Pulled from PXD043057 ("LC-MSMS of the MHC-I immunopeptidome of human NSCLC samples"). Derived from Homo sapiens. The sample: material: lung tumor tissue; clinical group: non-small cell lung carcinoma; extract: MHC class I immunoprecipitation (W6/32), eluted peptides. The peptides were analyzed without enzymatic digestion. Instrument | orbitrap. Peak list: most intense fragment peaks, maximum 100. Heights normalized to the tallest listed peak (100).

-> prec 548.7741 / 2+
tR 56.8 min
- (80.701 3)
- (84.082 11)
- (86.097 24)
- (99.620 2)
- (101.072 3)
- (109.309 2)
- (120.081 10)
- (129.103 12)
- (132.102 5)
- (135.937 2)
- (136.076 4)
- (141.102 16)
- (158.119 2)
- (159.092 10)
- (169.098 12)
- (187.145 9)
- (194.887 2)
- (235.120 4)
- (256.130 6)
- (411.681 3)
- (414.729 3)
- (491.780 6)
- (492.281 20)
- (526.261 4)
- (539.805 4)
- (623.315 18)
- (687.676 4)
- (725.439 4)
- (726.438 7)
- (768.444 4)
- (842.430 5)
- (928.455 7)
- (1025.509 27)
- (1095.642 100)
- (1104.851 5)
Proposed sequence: APSAFPHQEL, probability 99%
Elemental formula: C50H73N13O15; Monoisotopic mass: 1095.5349 Da; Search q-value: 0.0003; Precursor neutral mass: 1095.534 Da
Assigned peaks:
86.097 → immonium L/I
101.072 → immonium Q
120.081 → immonium F
132.102 → y1
141.102 → a2
169.098 → b2
256.130 → b3
526.261 → y4
623.315 → y5
928.455 → y8
1025.509 → y9